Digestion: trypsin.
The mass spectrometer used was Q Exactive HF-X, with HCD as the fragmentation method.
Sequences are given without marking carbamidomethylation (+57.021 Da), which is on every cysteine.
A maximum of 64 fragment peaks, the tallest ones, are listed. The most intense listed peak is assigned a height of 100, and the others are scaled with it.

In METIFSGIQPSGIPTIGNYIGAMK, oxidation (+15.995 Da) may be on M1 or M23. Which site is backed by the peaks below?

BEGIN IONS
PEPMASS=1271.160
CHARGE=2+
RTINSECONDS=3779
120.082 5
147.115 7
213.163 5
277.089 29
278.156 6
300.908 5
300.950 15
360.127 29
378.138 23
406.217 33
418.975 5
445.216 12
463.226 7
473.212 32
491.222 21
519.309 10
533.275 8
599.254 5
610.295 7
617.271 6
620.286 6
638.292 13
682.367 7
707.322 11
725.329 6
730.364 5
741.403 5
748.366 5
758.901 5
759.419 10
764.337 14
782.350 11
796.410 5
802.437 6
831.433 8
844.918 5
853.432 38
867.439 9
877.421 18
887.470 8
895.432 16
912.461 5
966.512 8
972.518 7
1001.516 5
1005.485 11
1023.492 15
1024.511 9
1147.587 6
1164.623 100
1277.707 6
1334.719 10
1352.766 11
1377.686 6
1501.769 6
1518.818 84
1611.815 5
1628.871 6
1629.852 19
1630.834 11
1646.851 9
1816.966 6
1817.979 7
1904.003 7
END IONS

Modification site M1, peptide M[Oxidation]ETIFSGIQPSGIPTIGNYIGAMK. Fits M1, not M23: y8 at 853.432, y11 at 1164.623 and y15 at 1518.818.

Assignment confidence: 99%
Peak assignments: immonium F at 120.082, y1 at 147.115, b2 at 277.089, y2 at 278.156, b3-H2O at 360.127, b3 at 378.138, y4 at 406.217, a4 at 463.226, b4-H2O at 473.212, b4 at 491.222, y5 at 519.309, a5 at 610.295, b5-H2O at 620.286, b5 at 638.292, y6 at 682.367, b6-H2O at 707.322, b6 at 725.329, b7-H2O at 764.337, b7 at 782.350, y7 at 796.410, b8-CH4SO at 831.433, y8 at 853.432, a8 at 867.439, b8-H2O at 877.421, b8 at 895.432, y9 at 966.512, b9-H2O at 1005.485, b9 at 1023.492, y11-NH3 at 1147.587, y11 at 1164.623, y12 at 1277.707, y13 at 1334.719, b13 at 1377.686, y15-NH3 at 1501.769, y15 at 1518.818, y16-H2O at 1628.871, y16-NH3 at 1629.852, y18 at 1816.966, y18+i at 1817.979, y19 at 1904.003